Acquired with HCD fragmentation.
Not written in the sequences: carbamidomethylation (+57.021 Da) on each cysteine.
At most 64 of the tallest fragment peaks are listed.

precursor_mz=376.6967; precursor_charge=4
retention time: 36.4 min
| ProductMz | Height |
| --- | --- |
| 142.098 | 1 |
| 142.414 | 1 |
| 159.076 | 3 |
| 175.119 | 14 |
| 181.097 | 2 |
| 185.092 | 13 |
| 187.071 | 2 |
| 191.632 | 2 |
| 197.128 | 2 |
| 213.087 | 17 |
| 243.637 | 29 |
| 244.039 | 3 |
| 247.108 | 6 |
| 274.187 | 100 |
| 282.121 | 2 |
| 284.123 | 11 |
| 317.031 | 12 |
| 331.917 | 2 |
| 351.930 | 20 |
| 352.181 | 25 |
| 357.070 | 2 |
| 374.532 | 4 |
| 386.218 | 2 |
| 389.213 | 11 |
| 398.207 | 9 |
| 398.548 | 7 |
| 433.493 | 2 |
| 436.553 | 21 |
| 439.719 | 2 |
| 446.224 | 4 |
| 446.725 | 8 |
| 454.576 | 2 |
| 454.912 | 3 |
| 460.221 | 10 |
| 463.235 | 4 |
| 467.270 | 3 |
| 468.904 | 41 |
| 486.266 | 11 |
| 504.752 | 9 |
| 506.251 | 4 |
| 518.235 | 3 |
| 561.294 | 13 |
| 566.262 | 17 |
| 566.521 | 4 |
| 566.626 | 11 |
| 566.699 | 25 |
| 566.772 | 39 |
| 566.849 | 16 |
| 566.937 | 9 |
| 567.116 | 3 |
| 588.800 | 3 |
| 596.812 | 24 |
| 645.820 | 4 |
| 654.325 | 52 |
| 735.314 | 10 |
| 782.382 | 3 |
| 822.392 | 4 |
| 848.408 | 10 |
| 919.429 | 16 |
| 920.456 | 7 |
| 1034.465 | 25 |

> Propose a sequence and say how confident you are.
VPDALNDRHPDVR - confident

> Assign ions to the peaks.
274.187: y2, 654.325: y11 2+, 468.904: y12 3+, 243.637: y4 2+, 352.181: y12 4+ M+1, 596.812: y10 2+, 436.553: y11 3+, 351.930: y12 4+, 213.087: PD internal, 175.119: y1, 185.092: PD-CO internal, 561.294: y9 2+, 284.123: PDA internal, 486.266: y4, 389.213: y3, 504.752: y8 2+, 398.207: y10 3+, 374.532: y9 3+, 159.076: DA-CO internal, 197.128: b2, 187.071: DA internal